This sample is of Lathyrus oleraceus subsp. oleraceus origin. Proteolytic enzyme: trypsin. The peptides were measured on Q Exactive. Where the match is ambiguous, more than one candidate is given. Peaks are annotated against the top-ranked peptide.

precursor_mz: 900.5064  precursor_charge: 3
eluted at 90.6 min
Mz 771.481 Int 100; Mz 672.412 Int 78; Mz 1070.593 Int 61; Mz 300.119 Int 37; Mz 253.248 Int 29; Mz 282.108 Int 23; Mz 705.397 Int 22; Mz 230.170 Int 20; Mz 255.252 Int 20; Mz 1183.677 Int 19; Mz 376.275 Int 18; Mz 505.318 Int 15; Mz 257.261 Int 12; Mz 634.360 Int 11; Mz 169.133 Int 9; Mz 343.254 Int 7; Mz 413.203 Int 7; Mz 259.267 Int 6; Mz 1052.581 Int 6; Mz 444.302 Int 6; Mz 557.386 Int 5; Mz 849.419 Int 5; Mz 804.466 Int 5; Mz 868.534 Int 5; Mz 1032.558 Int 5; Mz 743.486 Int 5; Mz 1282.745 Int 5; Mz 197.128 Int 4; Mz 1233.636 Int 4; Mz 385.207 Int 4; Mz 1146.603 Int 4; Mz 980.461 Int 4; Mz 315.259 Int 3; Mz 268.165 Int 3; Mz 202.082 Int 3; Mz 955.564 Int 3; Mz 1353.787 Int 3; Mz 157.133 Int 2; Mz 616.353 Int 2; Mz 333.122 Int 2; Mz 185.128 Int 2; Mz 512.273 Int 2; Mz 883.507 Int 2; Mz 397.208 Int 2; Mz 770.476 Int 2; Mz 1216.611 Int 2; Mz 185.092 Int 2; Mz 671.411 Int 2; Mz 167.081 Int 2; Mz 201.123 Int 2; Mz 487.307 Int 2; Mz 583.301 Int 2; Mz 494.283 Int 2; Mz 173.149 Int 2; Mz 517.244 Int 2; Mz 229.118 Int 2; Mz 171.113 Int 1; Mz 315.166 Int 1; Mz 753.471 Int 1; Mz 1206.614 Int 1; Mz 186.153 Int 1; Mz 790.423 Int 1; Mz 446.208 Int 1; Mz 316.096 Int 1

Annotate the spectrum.
771.48 is b5, 672.41 is b4, 1070.59 is b8, 300.12 is int(PSD), 282.11 is int(PSD-H2O), 705.40 is y4, 230.17 is cleaved tag, 1183.68 is b9, 376.28 is y1, 505.32 is y2, 634.36 is y3, 169.13 is int(VP-CO), 343.25 is b1, 413.20 is int(PSDL), 1052.58 is b8-H2O, 444.30 is b2, 557.39 is b3, 804.47 is y5, 868.53 is b6, 1032.56 is y7, 743.49 is a5, 1282.75 is b10, 197.13 is int(VP), 1233.64 is y9, 1146.60 is y8, 315.26 is a1, 268.17 is int(PVA), 202.08 is int(SN), 955.56 is b7, 1353.79 is b11, 157.13 is int(AL-CO), 616.35 is y3-H2O, 333.12 is int(SNM), 185.13 is int(AL), 512.27 is int(PSDLV), 883.51 is y6-H2O, 397.21 is int(PVAE), 1216.61 is y9-NH3, 185.09 is int(PS), 167.08 is int(PS-H2O), 201.12 is int(LS), 487.31 is y2-H2O, 229.12 is int(LD), 171.11 is int(VA), 315.17 is int(LSN), 753.47 is b5-H2O, 446.21 is int(LSNM)

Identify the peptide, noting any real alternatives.
[+229.1629]-ITLDVPSDLVALSNMPVAEEK[+229.1629]
Reliability: 0.99

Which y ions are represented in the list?
y1, y2, y3, y4, y5, y7, y8 and y9.

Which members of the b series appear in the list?
b1, b2, b3, b4, b5, b6, b7, b8, b9, b10 and b11.